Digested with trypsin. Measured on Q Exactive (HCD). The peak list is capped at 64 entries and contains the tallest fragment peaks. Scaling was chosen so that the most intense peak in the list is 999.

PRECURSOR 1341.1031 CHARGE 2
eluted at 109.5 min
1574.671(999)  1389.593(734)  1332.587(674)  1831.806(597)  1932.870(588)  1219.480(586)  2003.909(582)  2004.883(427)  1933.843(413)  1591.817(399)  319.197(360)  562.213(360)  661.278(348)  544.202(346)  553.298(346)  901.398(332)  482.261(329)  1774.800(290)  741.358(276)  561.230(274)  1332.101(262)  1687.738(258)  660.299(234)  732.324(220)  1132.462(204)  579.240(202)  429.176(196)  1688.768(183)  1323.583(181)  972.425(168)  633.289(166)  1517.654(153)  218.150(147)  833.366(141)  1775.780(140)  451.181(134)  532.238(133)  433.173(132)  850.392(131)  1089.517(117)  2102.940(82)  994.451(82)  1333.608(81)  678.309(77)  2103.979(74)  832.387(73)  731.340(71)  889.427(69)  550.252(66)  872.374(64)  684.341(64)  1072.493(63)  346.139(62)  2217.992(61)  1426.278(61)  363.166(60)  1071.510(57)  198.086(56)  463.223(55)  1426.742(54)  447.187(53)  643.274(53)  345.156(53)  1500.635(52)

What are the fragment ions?
y2 = 218.150; y3 = 319.197; y4 = 482.261; y5 = 553.298; y6 = 684.341; y7 = 741.358; y8 = 901.398; y9 = 972.425; y10 = 1132.462; y11 = 1219.480; y12 = 1332.587; y13 = 1389.593; y14 = 1517.654; y15 = 1574.671; y16 = 1687.738; y17 = 1774.800; y18 = 1831.806; y19 = 1932.870; y20 = 2003.909; y21 = 2102.940; y22 = 2217.992; b3 = 363.166; b5 = 579.240; b6 = 678.309; b8 = 850.392; b10 = 994.451; y14-NH3 = 1500.635; b2-H2O = 198.086; b3-H2O = 345.156; b3-NH3 = 346.139; b4-NH3 = 447.187; b5-H2O = 561.230; b5-NH3 = 562.213; b6-H2O = 660.299; b6-NH3 = 661.278; b7-H2O = 731.340; b7-NH3 = 732.324; b8-H2O = 832.387; b8-NH3 = 833.366; b11-H2O = 1089.517; p-H2O++ = 1332.101; int SFTD = 451.181

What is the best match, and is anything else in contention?
1. QSFTDVATGSLGQGLSC[+57.0215]AC[+57.0215]GMAYTAK: near certain, 99%

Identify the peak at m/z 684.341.
The peak at m/z 684.341 is assigned to y6, which represents the last 6 residues (MAYTAK), charge 1+.

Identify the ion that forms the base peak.
That's y15 at m/z 1574.671, in other words the last 15 residues (GQGLSCACGMAYTAK), charge 1+.